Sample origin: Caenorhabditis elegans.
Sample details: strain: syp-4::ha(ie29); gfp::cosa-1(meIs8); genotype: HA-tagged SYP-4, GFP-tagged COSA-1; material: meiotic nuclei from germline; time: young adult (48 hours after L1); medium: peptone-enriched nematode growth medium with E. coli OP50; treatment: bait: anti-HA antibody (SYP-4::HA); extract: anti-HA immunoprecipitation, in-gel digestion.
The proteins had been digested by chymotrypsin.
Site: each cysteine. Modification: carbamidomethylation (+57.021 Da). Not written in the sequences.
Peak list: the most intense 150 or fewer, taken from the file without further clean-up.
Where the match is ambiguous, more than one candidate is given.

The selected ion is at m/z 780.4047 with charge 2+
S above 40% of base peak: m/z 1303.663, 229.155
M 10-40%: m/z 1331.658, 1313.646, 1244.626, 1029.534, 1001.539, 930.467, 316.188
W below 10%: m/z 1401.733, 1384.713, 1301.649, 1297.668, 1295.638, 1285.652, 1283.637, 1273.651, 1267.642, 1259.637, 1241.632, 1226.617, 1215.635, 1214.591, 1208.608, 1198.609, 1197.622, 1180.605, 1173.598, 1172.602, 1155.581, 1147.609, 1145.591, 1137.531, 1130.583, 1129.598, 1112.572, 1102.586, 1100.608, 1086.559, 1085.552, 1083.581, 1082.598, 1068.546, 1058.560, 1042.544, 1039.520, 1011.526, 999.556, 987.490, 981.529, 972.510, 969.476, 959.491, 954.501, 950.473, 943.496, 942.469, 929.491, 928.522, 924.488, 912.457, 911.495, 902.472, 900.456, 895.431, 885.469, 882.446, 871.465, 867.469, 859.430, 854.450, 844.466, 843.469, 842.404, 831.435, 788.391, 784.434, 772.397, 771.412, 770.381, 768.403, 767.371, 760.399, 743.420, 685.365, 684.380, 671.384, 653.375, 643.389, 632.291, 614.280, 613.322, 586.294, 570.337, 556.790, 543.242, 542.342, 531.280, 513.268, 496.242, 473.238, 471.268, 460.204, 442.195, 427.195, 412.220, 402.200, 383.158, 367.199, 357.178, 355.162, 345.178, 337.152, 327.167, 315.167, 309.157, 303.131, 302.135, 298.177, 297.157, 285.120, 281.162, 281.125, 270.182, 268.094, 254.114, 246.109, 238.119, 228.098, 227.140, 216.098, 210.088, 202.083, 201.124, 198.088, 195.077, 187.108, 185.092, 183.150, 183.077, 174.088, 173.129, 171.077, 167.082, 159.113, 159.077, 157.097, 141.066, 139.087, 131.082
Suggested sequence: GTSVDTARAAVTNSPL [firm]
Mods: none; Chemical formula: C64H110N20O25; Calculated mass: 1558.7951 Da; Precursor error: -0.2 ppm; Intensity explained: 80%; Bonds covered: 13 of 15; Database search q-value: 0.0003; Organism: Caenorhabditis elegans; Precursor neutral mass: 1558.795 Da; Order taken from the database: G1-T2, P15-L16
Fragment ions:
ion	m/z
y2	229.155
y3	316.188
y5	531.280
y9	928.522
y10	999.556
y11	1100.608
y12	1215.635
y14	1401.733
b2	159.077
b3	246.109
b4	345.178
b5	460.204
b7	632.291
b8	788.391
b9	859.430
b10	930.467
b11	1029.534
b12	1130.583
b13	1244.626
b14	1331.658
y3-H2O	298.177
y4-H2O	412.220
y5-H2O	513.268
y6-NH3	613.322
y9-NH3	911.495
y11-H2O	1082.598
y11-NH3	1083.581
y12-H2O	1197.622
y12-NH3	1198.609
y13-NH3	1297.668
y14-NH3	1384.713
b2-H2O	141.066
b3-H2O	228.098
b4-H2O	327.167
b5-H2O	442.195
b6-H2O	543.242
b7-H2O	614.280
b8-H2O	770.381
b9-NH3	842.404
b10-H2O	912.457
b11-H2O	1011.526
b12-H2O	1112.572
b12-H2O²⁺	556.790
b13-H2O	1226.617
b14-H2O	1313.646
a2	131.082
a8	760.399
a9	831.435
a10	902.472
a11	1001.539
a12	1102.586
a14	1303.663
int. SP-CO	157.097
int. SV-CO	159.113
int. SP-H2O	167.082
int. VT-CO	173.129
int. NS-CO	174.088
int. SP	185.092
int. SV	187.108
int. TN-H2O	198.088
int. VT	201.124
int. NS	202.083
int. TN	216.098
int. TNS-H2O	285.120
int. VTN-H2O	297.157
int. SVD	302.135
int. TNS	303.131
int. VTN	315.167
int. VTNS	402.200